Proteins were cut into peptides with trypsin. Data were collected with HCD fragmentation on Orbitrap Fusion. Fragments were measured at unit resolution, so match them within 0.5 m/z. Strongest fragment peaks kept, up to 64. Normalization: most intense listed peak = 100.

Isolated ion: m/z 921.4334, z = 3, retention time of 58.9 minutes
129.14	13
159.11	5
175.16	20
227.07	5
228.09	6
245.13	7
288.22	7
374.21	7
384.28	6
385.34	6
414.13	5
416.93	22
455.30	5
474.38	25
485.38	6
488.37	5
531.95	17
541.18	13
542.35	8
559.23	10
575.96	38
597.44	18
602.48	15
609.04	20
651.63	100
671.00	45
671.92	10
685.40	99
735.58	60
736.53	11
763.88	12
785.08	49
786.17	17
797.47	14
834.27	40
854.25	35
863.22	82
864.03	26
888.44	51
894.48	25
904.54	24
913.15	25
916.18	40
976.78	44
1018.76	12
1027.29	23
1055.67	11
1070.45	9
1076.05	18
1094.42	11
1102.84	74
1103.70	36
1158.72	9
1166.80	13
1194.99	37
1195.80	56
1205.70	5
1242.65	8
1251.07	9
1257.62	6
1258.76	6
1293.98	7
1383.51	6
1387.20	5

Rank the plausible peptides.
  TGSQGQC[+47.9847]TQVRVEFMDDTSRSIIR 85%

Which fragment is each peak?
175.16 y1, 288.22 y2, 488.37 y4, 416.93 y7^2+, 474.38 y8^2+, 531.95 y9^2+, 597.44 y10^2+, 671.00 y11^2+, 785.08 y13^2+, 863.22 y14^2+, 575.96 y14^3+, 609.04 y15^3+, 976.78 y16^2+, 651.63 y16^3+, 1027.29 y17^2+, 685.40 y17^3+, 1102.84 y18^2+, 1166.80 y19^2+, 1194.99 y20^2+, 797.47 y20^3+, 159.11 b2, 374.21 b4, 559.23 b6, 384.28 y3-17, 228.09 b3-18, 414.13 b5-17, 541.18 b6-18, 735.58 y12^2+ or y18^3+

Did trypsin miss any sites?
No cut occurred after R11 and R20, so the count is 2.

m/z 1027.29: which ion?
The signal at m/z 1027.29 is annotated y17^2+: the last 17 residues (TQVRVEFMDDTSRSIIR), charge 2+.